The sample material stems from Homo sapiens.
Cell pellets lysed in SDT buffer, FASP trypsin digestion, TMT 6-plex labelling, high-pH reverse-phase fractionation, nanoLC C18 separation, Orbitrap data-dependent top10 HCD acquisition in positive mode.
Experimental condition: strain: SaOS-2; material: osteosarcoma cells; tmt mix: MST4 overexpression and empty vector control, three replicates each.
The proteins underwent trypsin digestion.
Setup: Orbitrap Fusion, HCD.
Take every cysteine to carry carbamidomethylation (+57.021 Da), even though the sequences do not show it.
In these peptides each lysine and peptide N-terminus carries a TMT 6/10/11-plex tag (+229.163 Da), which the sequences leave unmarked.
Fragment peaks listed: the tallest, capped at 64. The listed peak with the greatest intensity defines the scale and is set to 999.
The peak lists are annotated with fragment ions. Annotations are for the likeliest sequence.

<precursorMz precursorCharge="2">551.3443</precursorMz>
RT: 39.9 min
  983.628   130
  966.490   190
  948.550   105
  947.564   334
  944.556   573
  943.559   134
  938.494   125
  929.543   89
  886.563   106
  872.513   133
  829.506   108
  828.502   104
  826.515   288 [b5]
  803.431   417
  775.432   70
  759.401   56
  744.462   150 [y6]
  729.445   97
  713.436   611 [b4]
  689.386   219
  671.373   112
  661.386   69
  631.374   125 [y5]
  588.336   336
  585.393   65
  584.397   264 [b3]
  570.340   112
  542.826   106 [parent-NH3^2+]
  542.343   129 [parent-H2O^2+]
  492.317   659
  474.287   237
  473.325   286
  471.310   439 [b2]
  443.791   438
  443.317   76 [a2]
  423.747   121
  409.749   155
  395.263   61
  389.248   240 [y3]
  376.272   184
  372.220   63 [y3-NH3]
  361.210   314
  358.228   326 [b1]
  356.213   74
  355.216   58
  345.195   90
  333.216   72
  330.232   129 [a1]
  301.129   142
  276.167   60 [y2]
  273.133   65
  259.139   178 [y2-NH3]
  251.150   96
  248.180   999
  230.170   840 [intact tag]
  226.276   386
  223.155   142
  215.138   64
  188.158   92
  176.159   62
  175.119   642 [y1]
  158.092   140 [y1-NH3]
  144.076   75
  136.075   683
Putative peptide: QLIELTR
Reliability: 99%
Mods: only the fixed ones
Formula: C46[13C]4H89N12[15N]O14
Monoisotopic mass: 1100.6756 Da
Matched intensity: 34%
Backbone bonds with an ion: 6 of 6
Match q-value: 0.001
From protein: Hyaluronan mediated motility receptor (HMMR, O75330)
Residues: 139-145
Order not shown by the fragments: none